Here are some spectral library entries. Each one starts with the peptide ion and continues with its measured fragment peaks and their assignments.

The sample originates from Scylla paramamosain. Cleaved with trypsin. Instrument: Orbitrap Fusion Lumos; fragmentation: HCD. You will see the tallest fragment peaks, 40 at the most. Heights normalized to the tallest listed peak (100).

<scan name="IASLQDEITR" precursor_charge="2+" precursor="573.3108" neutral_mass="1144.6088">
<mz>101.071 102.055 109.065 110.071 112.087 115.087 116.071 120.081 123.081 127.087 129.102 130.086 136.076 138.055 141.102 147.113 155.081 157.134 158.093 159.076 173.129 175.119 178.303 183.113 185.128 187.108 199.107 201.123 215.139 254.150 255.145 272.172 297.131 518.293 529.309 633.321 744.353 761.378 961.495 1032.534</mz>
<i>11 13 9 51 11 10 8 35 16 17 47 7 38 14 7 8 10 18 26 8 15 75 44 8 15 8 7 12 9 10 20 100 9 15 15 14 8 11 20 11</i>
<assignment>"imm(Q)" "imm(E)" "" "" "imm(R-NH3)" "" "" "" "" "" "" "" "" "" "" "" "" "a2" "y1-NH3" "" "" "y1" "" "" "b2" "" "" "" "" "b3-H2O" "" "" "" "y4" "" "y5" "y6-NH3" "y6" "y8" "y9"</assignment>
</scan>
Chance of being right: 99%

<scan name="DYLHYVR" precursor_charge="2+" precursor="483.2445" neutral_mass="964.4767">
<mz>110.071 115.087 120.081 129.102 136.076 141.066 147.113 158.092 159.076 175.119 187.071 193.097 204.134 221.092 233.092 235.144 244.093 249.159 251.102 251.150 273.134 274.187 279.097 287.658 290.113 301.129 315.166 333.176 334.176 336.119 361.150 382.187 414.213 420.224 437.250 446.260 557.282 559.344 574.309 687.392</mz>
<i>48 7 15 14 62 26 7 7 14 43 17 12 33 8 7 11 7 7 100 18 16 14 13 48 9 22 27 18 12 10 18 8 13 7 65 24 11 16 68 34</i>
<assignment>"imm(H)" "" "" "" "imm(Y)" "" "" "y1-NH3" "" "y1" "" "" "" "" "" "" "" "" "a2" "int LH" "int HY-CO" "y2" "b2" "y4^2" "" "int HY" "" "" "" "" "" "" "int YLH" "y3-NH3" "y3" "" "y4-NH3" "" "y4" "y5"</assignment>
</scan>
Chance of being right: 98%

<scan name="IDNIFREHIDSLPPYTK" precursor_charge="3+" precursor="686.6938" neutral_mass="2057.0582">
<mz>110.071 120.081 129.102 130.086 136.076 147.113 175.119 178.305 183.113 195.113 200.139 201.123 229.119 230.077 230.150 233.129 248.161 261.124 298.140 343.161 358.176 362.171 411.224 442.722 477.235 499.265 508.277 513.262 605.329 661.828 769.410 797.406 798.389 860.463 884.437 888.457 997.521 1025.517 1140.545 1312.668</mz>
<i>100 35 82 48 81 46 29 34 28 26 27 37 54 36 26 47 66 33 22 48 29 20 22 24 21 43 52 27 88 21 23 19 30 20 21 26 26 56 27 20</i>
<assignment>"imm(H)" "imm(F)" "y1-H2O" "y1-NH3" "imm(Y)" "y1" "" "" "" "int PP" "" "a2" "b2" "int DN" "y2-H2O" "int PY-CO" "y2" "int PY" "" "b3" "int PPY" "int PYT" "y3" "" "" "" "y4" "b8^2" "y5" "b11-H2O^2" "" "" "" "a7" "" "b7" "a8" "b8" "" ""</assignment>
</scan>
Chance of being right: 99%